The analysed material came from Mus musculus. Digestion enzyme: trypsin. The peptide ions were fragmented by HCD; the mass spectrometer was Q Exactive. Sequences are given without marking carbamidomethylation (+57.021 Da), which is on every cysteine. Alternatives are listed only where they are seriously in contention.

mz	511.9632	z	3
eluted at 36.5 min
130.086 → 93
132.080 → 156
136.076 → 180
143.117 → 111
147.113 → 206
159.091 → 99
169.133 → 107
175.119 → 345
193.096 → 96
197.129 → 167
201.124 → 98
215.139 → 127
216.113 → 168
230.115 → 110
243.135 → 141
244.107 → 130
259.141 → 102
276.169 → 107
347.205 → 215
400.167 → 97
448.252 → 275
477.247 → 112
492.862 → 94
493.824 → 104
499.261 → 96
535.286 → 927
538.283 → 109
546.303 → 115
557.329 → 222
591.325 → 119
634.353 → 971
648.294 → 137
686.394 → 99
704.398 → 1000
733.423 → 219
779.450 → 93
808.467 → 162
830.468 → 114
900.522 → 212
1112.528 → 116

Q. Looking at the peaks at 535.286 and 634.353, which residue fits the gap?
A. Between the peaks lies a gap of 99.067, matching valine (V), for which the residue mass is 99.068.

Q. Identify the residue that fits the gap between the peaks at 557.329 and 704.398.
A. Measured gap 147.069 versus residue mass 147.068: a match to phenylalanine (F).

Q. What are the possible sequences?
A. KLLSDFPVVSTATR
Chance of being right: 99%

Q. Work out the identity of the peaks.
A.
169.133,b3-H2O^2
175.119,y1
197.129,int PV
201.124,int LS
216.113,y4-NH3^2
259.141,y2-NH3
276.169,y2
347.205,y3
448.252,y4
535.286,y5
557.329,b5
634.353,y6
686.394,b6-H2O
704.398,b6
733.423,y7
830.468,y8
900.522,b8

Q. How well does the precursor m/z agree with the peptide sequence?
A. Calc. m/z 511.9594, error +7.5 ppm.

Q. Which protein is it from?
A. Sushi, von Willebrand factor type A, EGF and pentraxin domain-containing protein 1 (Svep1, A2AVA0), residues 109 to 122.

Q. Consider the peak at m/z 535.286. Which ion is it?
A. At m/z 535.286: y5, corresponding to the last 5 residues (STATR), charge 1+.